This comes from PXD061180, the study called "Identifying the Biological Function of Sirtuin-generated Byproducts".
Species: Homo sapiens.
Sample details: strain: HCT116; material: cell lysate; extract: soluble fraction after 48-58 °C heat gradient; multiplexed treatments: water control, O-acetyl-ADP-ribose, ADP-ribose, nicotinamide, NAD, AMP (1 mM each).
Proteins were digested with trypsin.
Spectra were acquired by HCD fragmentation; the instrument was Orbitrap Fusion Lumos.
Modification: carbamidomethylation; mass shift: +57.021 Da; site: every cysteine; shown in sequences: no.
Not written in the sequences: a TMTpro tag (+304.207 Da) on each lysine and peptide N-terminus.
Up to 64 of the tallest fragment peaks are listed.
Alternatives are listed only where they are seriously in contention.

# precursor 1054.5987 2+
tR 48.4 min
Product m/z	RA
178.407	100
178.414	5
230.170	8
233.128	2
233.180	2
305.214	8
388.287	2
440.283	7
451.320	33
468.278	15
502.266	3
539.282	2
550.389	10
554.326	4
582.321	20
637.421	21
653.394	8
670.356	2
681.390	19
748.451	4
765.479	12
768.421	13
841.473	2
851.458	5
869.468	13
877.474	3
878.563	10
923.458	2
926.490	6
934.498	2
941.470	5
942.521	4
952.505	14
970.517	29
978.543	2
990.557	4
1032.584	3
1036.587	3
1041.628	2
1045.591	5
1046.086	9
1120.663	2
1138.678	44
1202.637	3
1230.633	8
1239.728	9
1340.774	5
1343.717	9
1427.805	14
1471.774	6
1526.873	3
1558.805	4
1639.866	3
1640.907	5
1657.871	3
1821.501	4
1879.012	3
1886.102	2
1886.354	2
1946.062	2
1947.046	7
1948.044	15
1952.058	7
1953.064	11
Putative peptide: YNVSTTPYLQSVK
How sure: very strong, 99%
Modifications: only the fixed ones
Chemical formula: C84[13C]14H156N18[15N]4O28
Calculated monoisotopic mass: 2107.1811 Da
Backbone bonds with an ion: 12 of 12
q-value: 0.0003
Observed mass: 2107.183 Da
Stretches of unproven order: none
Assigned peaks: y1 = 451.320, y2 = 550.389, y3 = 637.421, y4 = 765.479, y5 = 878.563, y6 = 1041.628, y7 = 1138.678, y8 = 1239.728, y9 = 1340.774, y10 = 1427.805, y11 = 1526.873, y12 = 1640.907, b1 = 468.278, b2 = 582.321, b3 = 681.390, b4 = 768.421, b5 = 869.468, b6 = 970.517, b8 = 1230.633, b9 = 1343.717, b10 = 1471.774, b11 = 1558.805, b12 = 1657.871, y4-NH3 = 748.451, y7-H2O = 1120.663, b5-H2O = 851.458, b6-H2O = 952.505, b12-H2O = 1639.866, a1 = 440.283, a2 = 554.326, a3 = 653.394, a5 = 841.473, a6 = 942.521, a8 = 1202.637, parent-H2O^2 = 1045.591, parent-NH3^2 = 1046.086, internal PYLQ = 502.266, intact tag = 305.214